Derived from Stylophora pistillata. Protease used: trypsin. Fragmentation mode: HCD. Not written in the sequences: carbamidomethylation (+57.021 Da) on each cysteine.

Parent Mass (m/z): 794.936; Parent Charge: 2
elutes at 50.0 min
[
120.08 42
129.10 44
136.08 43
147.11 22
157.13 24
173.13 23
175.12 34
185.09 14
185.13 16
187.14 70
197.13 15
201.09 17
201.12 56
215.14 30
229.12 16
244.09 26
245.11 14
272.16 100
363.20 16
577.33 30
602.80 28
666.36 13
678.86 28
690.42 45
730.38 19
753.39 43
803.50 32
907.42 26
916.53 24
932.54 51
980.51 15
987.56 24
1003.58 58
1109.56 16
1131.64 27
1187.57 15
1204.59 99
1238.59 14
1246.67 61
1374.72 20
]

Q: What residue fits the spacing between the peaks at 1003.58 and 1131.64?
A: The separation is 128.06, consistent with glutamine (Q) at residue mass 128.06.

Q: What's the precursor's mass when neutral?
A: Mass (neutral) 1587.857 Da, computed as (m/z − 1.00728) × 2.

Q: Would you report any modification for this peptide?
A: No, there is none to report.

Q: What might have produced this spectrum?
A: {"TLQDQAEILTLTSR": "90%"}

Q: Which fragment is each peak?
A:
| m/z | ion |
|---|---|
| 175.12 | y1 |
| 187.14 | a2 |
| 197.13 | b2-H2O |
| 215.14 | b2 |
| 363.20 | y3 |
| 577.33 | y5 |
| 678.86 | y12-H2O++ |
| 690.42 | y6 |
| 803.50 | y7 |
| 932.54 | y8 |
| 1003.58 | y9 |
| 1131.64 | y10 |
| 1246.67 | y11 |
| 1374.72 | y12 |

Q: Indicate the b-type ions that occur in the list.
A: b2.

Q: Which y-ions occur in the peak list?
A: y1, y3, y5, y6, y7, y8, y9, y10, y11 and y12.